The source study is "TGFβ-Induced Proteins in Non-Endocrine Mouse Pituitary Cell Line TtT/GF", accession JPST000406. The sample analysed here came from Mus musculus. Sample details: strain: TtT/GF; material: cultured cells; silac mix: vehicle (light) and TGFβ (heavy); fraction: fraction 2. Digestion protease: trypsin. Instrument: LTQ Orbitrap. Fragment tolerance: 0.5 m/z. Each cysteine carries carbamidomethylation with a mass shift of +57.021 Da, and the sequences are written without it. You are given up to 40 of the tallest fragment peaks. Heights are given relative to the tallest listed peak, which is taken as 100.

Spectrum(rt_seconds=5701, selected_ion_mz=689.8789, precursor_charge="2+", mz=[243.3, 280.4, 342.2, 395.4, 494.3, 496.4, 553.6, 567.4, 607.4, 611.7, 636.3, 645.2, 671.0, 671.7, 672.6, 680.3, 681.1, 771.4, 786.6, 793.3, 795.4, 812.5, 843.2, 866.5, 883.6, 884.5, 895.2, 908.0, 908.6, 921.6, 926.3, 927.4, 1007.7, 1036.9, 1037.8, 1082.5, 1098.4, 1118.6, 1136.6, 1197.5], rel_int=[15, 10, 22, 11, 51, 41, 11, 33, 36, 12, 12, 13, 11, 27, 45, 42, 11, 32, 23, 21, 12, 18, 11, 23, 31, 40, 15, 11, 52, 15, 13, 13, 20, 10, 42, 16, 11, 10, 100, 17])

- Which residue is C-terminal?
  Lysine, written K.

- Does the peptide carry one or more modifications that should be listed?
  Yes, record a heavy SILAC label on K12.

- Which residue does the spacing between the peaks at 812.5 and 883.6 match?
  Here the gap is 71.1, a match for alanine (A) with its residue mass of 71.0.

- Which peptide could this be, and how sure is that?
  NQVEDLLATLEK(+6) [near certain, 99%]

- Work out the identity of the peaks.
  395.4 (y3); 496.4 (y4); 567.4 (y5); 680.3 (y6); 908.6 (y8); 1037.8 (y9); 1136.6 (y10); 243.3 (b2); 342.2 (b3); 812.5 (b7); 883.6 (b8); 1118.6 (y10-H2O); 795.4 (b7-NH3); 866.5 (b8-NH3)

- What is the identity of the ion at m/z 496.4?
  m/z 496.4: y4, the last 4 residues (TLEK), charge 1+.

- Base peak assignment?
  m/z 1136.6, ion y10, the last 10 residues (VEDLLATLEK), charge 1+.

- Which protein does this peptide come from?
  Nicastrin (Ncstn, P57716), residues 391 to 402.